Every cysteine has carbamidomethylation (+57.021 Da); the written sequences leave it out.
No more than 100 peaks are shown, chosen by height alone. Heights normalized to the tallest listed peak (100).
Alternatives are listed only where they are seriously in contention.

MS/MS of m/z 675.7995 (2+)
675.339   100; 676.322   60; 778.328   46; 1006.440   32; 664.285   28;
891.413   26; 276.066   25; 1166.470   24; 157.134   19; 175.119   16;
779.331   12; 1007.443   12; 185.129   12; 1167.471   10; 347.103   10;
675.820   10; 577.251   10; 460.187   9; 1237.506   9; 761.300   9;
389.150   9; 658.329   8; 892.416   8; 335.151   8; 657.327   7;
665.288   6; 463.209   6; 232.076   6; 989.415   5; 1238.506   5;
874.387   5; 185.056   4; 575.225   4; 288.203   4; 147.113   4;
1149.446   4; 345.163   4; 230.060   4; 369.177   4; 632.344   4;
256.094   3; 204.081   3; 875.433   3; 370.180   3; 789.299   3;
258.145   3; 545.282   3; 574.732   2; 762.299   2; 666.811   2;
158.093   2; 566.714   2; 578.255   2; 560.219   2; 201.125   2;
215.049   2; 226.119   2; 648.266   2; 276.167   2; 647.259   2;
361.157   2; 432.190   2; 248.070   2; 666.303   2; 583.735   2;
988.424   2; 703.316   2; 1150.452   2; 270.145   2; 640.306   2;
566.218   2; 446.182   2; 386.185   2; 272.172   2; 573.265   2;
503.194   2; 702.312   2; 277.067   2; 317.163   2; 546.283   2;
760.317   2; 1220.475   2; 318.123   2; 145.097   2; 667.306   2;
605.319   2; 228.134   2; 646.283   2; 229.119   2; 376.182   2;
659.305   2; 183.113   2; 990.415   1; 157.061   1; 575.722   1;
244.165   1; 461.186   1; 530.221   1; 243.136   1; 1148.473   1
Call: LACDLNSNQCR (high)
Molecular formula: C51H87N19O20S2 | Monoisotopic mass: 1349.5816 Da | Explained intensity: 60% | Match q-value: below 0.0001 | Source protein: Dumpy (692894, A0A8R2QU45) | Protein positions: 3580-3590 | Taxon: Bombyx mori | Precursor neutral mass: 1349.584 Da
Peak annotations: 157.13 is a2; 158.09 is y1-NH3; 175.12 is y1; 185.13 is b2; 201.13 is int DL-CO; 204.08 is int AC-CO; 228.13 is int LN; 229.12 is int DL; 232.08 is int AC; 248.07 is int CD-CO; 276.07 is int CD; 277.07 is int CD isotope; 317.16 is a3; 318.12 is y2-NH3; 335.15 is y2; 345.16 is b3; 347.10 is int ACD; 389.15 is int CDL; 432.19 is a4; 446.18 is y3-NH3; 460.19 is b4; 461.19 is b4 isotope; 463.21 is y3; 503.19 is int CDLN; 574.73 is y9-H2O^2; 575.23 is y9-NH3^2; 575.72 is y9-NH3^2 isotope; 577.25 is y4; 578.26 is y4 isotope; 583.74 is y9^2; 647.26 is y5-NH3; 664.29 is y5; 665.29 is y5 isotope; 760.32 is y6-H2O; 761.30 is y6-NH3; 762.30 is y6-NH3 isotope; 778.33 is y6; 779.33 is y6 isotope; 874.39 is y7-NH3; 891.41 is y7; 892.42 is y7 isotope; 988.42 is y8-H2O; 989.42 is y8-NH3; 990.42 is y8-NH3 isotope; 1006.44 is y8; 1007.44 is y8 isotope; 1149.45 is y9-NH3; 1150.45 is y9-NH3 isotope; 1166.47 is y9; 1167.47 is y9 isotope; 1220.48 is y10-NH3; 1237.51 is y10; 1238.51 is y10 isotope

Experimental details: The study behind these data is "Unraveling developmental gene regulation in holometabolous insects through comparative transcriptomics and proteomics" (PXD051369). The biological material was derived from Bombyx mori. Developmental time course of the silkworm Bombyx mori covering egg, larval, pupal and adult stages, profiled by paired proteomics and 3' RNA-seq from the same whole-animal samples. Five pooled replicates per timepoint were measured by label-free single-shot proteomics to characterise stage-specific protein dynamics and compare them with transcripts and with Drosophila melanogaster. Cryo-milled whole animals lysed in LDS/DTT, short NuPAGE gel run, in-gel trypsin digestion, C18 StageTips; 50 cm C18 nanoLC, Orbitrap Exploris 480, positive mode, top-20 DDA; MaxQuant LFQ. Experimental condition: material: whole animal; time: pupa, day 3 post-pupation; stage: pupa. The digestion used trypsin. Run on Orbitrap Exploris 480, fragmented with HCD.